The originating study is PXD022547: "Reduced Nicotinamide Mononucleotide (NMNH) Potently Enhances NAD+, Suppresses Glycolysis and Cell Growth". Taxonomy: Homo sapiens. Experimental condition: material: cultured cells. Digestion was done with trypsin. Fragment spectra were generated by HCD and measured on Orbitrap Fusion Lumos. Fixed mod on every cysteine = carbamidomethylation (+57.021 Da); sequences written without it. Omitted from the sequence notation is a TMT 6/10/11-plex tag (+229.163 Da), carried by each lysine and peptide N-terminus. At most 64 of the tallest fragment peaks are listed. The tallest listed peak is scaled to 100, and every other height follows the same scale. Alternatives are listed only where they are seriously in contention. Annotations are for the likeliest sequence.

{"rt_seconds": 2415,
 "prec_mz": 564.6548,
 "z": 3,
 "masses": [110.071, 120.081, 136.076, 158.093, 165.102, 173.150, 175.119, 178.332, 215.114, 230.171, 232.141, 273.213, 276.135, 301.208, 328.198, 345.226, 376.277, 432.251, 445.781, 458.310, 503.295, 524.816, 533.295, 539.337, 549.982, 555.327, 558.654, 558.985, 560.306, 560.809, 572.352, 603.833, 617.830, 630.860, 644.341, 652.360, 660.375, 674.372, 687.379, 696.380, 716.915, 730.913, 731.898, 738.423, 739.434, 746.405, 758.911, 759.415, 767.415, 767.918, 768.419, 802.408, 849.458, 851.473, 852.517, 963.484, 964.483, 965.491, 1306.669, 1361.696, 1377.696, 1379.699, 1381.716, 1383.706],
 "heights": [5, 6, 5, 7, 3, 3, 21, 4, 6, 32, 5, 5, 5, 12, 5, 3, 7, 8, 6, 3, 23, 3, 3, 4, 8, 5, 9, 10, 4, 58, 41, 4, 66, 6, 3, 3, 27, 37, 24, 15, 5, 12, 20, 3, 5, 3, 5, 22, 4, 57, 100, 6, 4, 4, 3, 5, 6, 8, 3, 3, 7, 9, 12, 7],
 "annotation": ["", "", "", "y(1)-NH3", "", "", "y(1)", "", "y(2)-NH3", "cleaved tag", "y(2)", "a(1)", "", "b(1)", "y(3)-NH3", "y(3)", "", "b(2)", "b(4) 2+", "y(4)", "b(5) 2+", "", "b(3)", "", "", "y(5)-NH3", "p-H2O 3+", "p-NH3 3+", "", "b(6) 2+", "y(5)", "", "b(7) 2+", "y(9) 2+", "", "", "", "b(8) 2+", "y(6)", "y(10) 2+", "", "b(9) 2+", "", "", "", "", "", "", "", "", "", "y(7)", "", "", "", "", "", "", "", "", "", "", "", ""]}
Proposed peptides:
1) AMTKDN(+0.98)NLLGR, probability 99%
Chemical formula: C66[13C]8H128N18[15N]2O22S | Monoisotopic mass: 1690.9442 Da | Precursor mass error: -1.0 ppm | Matched intensity: 52% | Backbone bonds with an ion: 10 of 10 | Measured neutral mass: 1690.943 Da